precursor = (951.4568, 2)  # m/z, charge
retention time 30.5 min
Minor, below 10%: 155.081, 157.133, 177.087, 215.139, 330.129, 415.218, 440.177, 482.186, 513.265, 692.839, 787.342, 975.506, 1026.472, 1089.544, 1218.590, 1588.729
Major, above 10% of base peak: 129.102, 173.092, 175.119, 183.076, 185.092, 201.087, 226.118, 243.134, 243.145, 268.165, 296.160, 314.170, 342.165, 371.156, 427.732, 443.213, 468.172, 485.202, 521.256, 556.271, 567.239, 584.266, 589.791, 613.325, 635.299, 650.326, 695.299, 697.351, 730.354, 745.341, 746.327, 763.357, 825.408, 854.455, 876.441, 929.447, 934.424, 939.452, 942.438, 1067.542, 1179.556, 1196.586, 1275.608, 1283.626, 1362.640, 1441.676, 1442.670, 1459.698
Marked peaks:
177.087: y(2)
521.256: y(5)
635.299: y(6)
763.357: y(7)
876.441: y(8)
975.506: y(9)
1089.544: y(10)
1218.590: y(11)
1275.608: y(12)
1362.640: y(13)
1459.698: y(14)
730.354: y(14)++
1588.729: y(15)
201.087: b(2)
314.170: b(3)
443.213: b(4)
1026.472: b(10)
745.341: y(7)-H2O
746.327: y(7)-NH3
1442.670: y(14)-NH3
183.076: b(2)-H2O
296.160: b(3)-H2O
173.092: a(2)
415.218: a(4)
185.092: internal PS
215.139: internal LE-CO
243.134: internal LE
243.145: internal NK
371.156: internal EPSG
485.202: internal PSGEN
584.266: internal PSGENV
Top hit: EALEPSGENVIQNKESTG (very strong, 99%)
Molecular formula: C78H128N22O33
Calculated mass: 1900.9014 Da
Matched intensity: 65%
Taxon: Homo sapiens
Observed mass: 1900.899 Da

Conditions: The sample material stems from Homo sapiens. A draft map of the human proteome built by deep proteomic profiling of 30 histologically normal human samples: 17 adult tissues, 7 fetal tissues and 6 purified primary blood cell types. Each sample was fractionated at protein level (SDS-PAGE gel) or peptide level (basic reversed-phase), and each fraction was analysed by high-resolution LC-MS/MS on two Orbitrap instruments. Experimental condition: clinical group: histologically normal; time: fetal; material: testis; extract: basic reversed-phase peptide fractionation; method: basic reversed-phase fractionation, LTQ Orbitrap Elite; fraction: 05. Fragmentation mode: HCD.